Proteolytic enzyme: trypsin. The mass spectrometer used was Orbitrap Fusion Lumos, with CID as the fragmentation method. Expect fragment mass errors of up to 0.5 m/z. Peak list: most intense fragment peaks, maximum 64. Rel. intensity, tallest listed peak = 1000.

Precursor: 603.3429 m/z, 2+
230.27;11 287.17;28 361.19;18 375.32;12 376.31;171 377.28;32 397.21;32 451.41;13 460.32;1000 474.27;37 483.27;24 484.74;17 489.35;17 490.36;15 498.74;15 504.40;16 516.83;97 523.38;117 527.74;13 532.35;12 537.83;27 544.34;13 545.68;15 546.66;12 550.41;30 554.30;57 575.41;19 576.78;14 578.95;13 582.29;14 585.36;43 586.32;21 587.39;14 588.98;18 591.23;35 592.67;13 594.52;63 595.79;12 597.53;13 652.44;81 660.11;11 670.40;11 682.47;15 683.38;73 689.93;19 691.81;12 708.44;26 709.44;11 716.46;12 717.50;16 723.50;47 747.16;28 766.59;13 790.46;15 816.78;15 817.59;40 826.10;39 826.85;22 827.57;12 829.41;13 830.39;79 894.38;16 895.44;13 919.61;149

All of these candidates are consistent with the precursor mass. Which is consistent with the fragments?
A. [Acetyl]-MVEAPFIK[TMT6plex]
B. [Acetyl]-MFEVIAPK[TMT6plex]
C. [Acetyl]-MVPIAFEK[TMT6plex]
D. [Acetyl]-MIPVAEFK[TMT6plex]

It is D, [Acetyl]-MIPVAEFK[TMT6plex]. Matches (b and y ions) = 5 for A, 4 for B, 7 for C and 12 for D.

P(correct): 99%
Explained peaks:
* 376.31 = y1
* 523.38 = y2
* 652.44 = y3
* 723.50 = y4
* 919.61 = y6
* 460.32 = y6^2
* 516.83 = y7^2
* 287.17 = b2
* 483.27 = b4
* 554.30 = b5
* 683.38 = b6
* 830.39 = b7
* 594.52 = p-18^2
* 377.28 = y1+i